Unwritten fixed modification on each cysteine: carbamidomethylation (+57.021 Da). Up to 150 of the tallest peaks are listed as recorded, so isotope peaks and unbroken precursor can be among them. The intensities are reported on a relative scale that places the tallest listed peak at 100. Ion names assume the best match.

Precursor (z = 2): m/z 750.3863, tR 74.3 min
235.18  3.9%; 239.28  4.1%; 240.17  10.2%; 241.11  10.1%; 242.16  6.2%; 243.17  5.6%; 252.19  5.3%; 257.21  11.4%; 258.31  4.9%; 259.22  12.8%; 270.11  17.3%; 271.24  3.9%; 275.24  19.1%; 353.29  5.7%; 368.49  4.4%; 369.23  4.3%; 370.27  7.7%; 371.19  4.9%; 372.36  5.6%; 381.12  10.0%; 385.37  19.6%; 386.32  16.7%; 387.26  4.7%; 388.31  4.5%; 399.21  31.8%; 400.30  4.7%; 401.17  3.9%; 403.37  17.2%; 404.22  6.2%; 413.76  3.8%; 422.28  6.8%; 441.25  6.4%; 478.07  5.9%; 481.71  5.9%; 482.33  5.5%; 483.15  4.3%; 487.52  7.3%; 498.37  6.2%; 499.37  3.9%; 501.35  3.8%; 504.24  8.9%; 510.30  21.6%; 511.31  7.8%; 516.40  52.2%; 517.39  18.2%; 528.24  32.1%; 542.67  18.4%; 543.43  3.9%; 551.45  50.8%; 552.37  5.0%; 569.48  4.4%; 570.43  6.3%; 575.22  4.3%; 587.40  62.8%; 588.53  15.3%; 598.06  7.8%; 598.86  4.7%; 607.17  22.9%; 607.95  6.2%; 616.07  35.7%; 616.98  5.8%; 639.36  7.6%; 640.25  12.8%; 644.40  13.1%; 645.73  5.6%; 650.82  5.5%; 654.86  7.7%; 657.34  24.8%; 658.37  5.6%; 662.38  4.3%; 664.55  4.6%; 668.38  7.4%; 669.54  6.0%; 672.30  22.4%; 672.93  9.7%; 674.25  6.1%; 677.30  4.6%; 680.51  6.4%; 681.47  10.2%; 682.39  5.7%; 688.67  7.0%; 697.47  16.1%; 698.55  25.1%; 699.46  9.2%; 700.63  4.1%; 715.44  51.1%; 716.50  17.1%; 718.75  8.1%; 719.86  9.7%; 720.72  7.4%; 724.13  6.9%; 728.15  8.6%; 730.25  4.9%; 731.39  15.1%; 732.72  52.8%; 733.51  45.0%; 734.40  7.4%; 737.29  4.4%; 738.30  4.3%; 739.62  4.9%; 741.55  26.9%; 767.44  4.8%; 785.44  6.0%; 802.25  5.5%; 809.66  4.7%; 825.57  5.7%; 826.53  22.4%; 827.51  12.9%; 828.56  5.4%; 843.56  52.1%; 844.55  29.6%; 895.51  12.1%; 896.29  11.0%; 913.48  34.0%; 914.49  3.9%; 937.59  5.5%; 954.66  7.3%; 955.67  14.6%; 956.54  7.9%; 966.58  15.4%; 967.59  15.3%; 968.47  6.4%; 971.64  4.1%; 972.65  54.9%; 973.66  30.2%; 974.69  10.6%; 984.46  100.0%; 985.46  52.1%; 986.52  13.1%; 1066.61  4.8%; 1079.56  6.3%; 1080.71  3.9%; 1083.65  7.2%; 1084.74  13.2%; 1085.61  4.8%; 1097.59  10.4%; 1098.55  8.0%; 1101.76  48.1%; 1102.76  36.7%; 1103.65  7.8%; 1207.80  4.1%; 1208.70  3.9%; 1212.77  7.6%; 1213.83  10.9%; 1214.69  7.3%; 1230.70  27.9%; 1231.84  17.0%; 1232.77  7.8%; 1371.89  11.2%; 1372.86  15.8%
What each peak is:
b(2)-H2O	252.19
y(2)-H2O	257.21
b(2)	270.11
y(2)	275.24
y(3)-H2O	385.37
b(3)	399.21
b(3) iso1	400.30
y(3)	403.37
y(3) iso1	404.22
y(4)-H2O	498.37
b(4)-H2O	510.30
y(4)	516.40
y(4) iso1	517.39
b(4)	528.24
y(9)^2	551.45
y(5)-NH3	570.43
y(5)	587.40
y(5) iso1	588.53
y(10)^2	616.07
b(5)-H2O	639.36
b(5)-NH3	640.25
b(5)	657.34
b(5) iso1	658.37
y(6)-H2O	697.47
y(6)	715.44
y(6) iso1	716.50
parent-H2O^2	741.55
b(6)-H2O	767.44
b(6)	785.44
y(7)-NH3	826.53
y(7)-NH3 iso1	827.51
y(7)	843.56
y(7) iso1	844.55
b(7)-H2O	895.51
b(7)	913.48
b(7) iso1	914.49
y(8)-H2O	954.66
y(8)	972.65
y(8) iso1	973.66
b(8)	984.46
b(8) iso1	985.46
b(9)-H2O	1079.56
b(9)-H2O iso1	1080.71
y(9)-H2O	1083.65
b(9)	1097.59
b(9) iso1	1098.55
y(9)	1101.76
y(9) iso1	1102.76
y(10)-H2O	1212.77
y(10)	1230.70
y(10) iso1	1231.84
Top candidate: [+27.9949]-QLEEEQQALQKK, probability 90%
PTMs: formylation on the N-terminus
Protein: Tropomyosin beta chain (TPM2, P07951)
Protein positions: 38-49
Species: Homo sapiens
Precursor neutral mass: 1498.758 Da
Order not fixed by the main ion series: Q1-L2

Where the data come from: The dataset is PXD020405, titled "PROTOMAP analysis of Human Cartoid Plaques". Biological source: Homo sapiens. Sample details: material: carotid atherosclerotic plaque tissue; clinical group: carotid atherosclerosis; method: SDS-PAGE in-gel tryptic digest, label-free LC-MS/MS; fraction: gel band 14. Digested with trypsin. Fragmentation | CID. Low-resolution MS/MS; allow 0.5 m/z on fragment masses.